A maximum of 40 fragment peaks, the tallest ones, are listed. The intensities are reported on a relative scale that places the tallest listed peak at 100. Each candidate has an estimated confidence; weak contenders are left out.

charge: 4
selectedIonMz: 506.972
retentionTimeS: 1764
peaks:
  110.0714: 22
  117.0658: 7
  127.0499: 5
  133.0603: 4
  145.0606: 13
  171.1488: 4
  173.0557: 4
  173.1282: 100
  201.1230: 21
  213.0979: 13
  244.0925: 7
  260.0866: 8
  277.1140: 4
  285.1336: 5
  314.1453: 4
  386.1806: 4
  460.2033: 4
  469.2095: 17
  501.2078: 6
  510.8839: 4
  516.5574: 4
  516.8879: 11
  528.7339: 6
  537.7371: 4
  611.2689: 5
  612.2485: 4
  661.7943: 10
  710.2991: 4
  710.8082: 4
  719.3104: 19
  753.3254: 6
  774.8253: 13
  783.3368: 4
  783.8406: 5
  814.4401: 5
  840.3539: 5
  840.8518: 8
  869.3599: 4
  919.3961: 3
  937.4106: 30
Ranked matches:
  SLSGDQDTFHPSGGSHTTHG 0.99
Molecular formula: C83H121N27O33 | Explained intensity: 89% | Measured neutral mass: 2023.859 Da
Assigned peaks: 173.1282 a_2 | 937.4106 y_10 | 110.0714 imm(H) | 201.1230 b_2 | 719.3104 y_14^2 | 469.2095 y_10^2 | 145.0606 internal SG | 774.8253 y_15-NH3^2 | 213.0979 y_2 | 661.7943 y_13^2 | 260.0866 internal SGD | 840.8518 y_16^2 | 244.0925 internal DQ | 117.0658 internal SG-CO | 528.7339 y_11-H2O^2 | 501.2078 internal DTFH | 753.3254 y_8 | 285.1336 internal FH | 840.3539 y_9 | 611.2689 y_12^2 | 127.0499 internal SG-H2O | 783.8406 y_15^2+i | 710.2991 y_14-H2O^2 | 386.1806 internal TFH | 314.1453 y_3 | 869.3599 y_17^2 | 537.7371 y_11^2 | 783.3368 y_15^2 | 173.0557 internal GD | 460.2033 b_5 | 919.3961 y_10-H2O

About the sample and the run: The sample material stems from Homo sapiens. These are HCD spectra.